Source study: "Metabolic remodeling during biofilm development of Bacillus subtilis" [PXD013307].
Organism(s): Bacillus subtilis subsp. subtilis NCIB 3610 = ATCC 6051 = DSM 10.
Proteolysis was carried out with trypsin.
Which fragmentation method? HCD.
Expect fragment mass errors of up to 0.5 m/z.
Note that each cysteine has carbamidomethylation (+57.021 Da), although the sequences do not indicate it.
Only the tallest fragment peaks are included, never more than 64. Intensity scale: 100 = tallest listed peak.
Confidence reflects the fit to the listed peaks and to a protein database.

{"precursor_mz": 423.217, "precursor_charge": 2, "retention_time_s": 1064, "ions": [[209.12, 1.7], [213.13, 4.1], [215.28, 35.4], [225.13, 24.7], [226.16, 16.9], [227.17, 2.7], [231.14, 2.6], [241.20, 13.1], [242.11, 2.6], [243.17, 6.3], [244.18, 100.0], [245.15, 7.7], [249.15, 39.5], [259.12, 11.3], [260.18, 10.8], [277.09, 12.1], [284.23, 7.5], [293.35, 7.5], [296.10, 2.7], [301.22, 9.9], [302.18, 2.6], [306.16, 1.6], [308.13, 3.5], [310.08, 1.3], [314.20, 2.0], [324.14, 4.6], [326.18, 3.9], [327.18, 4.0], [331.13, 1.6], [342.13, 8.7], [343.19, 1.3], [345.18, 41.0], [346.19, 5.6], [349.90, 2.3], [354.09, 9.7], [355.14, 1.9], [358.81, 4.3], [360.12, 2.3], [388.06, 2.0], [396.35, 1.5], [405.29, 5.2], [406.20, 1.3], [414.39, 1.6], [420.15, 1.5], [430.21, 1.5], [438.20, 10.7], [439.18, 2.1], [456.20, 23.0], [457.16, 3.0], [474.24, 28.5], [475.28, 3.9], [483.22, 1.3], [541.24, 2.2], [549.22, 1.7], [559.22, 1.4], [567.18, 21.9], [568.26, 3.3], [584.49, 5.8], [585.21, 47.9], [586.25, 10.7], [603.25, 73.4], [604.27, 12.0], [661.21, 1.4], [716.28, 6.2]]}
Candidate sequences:
1. ELEETPK (98%)
Molecular formula: C36H60N8O15 | Calculated monoisotopic mass: 844.4178 Da | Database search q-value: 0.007 | Organism: Bacillus subtilis | Precursor neutral mass: 844.419 Da
Ion assignments: a2 = 215.28, b2-H2O = 225.13, b2 = 243.17, y2 = 244.18, y3-H2O = 327.18, y3 = 345.18, b3-H2O = 354.09, b3-H2O isotope = 355.14, y6++ = 358.81, y4-H2O = 456.20, y4 = 474.24, y4 isotope = 475.28, y5 = 603.25, y5 isotope = 604.27, y6 = 716.28